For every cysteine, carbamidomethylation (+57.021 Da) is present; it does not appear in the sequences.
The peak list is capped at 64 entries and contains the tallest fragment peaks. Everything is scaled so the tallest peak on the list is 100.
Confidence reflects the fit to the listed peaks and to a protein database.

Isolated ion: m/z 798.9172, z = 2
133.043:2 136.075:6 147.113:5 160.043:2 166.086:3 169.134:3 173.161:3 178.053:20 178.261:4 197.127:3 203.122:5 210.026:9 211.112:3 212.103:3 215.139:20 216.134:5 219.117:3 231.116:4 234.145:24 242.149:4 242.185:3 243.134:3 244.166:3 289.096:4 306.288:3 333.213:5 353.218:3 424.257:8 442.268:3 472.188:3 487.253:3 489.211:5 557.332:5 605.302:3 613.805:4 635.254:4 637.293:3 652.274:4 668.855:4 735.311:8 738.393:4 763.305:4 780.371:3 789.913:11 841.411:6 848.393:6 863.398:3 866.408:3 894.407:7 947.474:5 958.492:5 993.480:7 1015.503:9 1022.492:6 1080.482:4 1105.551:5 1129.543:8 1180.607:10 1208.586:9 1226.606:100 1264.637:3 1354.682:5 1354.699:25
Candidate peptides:
#1 EIKPNGGYYT[+27.9949]LVSK (confidence 85%)
Formula: C73H113N17O23 | Intensity explained: 61% | Bond coverage: 10 of 13 | Protein's organism: Mus musculus
Explained peaks:
136.075 immonium Y
147.113 y1
212.103 internal PN
215.139 a2
216.134 y2-18
234.145 y2
242.185 internal IK
243.134 b2
333.213 y3
353.218 b3-18
489.211 internal PNGGY
557.332 y5-18
613.805 y11^2
652.274 internal PNGGYY
668.855 y12-18^2
738.393 y6
789.913 precursor-18^2
841.411 b8-18
958.492 y8
1015.503 y9
1022.492 b9
1129.543 y10
1208.586 y11-18
1226.606 y11
1354.699 y12

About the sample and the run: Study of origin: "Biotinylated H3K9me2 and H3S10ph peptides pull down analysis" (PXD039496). This one is from Mus musculus. Mouse spermatogonial stem cells were differentiated in vitro for 48 h by co-culture with testicular somatic cells, and lysates were used for pull-down with biotinylated histone H3 peptides. Unmodified H3, H3K9me2 and H3S10ph peptide baits (three replicates each) were compared to identify modification-specific binding proteins. Conditions of this sample: strain: EGFP-SSC cell line; material: spermatogonial stem cell lysate; treatment: H3K9me2 peptide bait; time: 48 h differentiation co-culture; extract: biotin-streptavidin peptide pull-down, on-bead digest. The proteins were cleaved with trypsin. Analysis was carried out on Orbitrap Fusion Lumos. Multiply charged fragments may be listed at their singly charged m/z, since the data were charge-deconvoluted.